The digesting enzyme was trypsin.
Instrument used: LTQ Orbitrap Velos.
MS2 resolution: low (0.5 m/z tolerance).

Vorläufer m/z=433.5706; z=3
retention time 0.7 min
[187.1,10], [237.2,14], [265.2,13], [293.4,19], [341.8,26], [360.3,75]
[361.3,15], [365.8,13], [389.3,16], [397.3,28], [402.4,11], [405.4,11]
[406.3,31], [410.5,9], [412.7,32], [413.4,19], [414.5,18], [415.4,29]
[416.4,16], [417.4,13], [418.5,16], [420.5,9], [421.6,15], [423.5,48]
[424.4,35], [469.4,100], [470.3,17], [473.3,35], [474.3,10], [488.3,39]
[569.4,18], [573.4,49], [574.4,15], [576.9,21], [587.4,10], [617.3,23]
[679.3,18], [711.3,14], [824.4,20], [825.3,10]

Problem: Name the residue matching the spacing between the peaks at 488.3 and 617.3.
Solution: They sit 129.0 apart, and that matches glutamate (E) (residue mass 129.0).

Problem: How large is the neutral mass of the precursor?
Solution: The neutral mass is 1297.690 Da, from (m/z − 1.00728) × 3.

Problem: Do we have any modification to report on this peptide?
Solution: Modifications to report: none.

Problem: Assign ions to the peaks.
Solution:
y4 488.3
y5 617.3
y6++ 365.8
y7++ 423.5
b5 569.4
b6++ 341.8
b7++ 406.3
b10++ 576.9
b7-H2O++ 397.3

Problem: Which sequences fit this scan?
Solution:
  TRVPDLENQVK 99%

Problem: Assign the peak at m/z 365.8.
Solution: Peak m/z 365.8 -> y6++: the last 6 residues (LENQVK), charge 2+.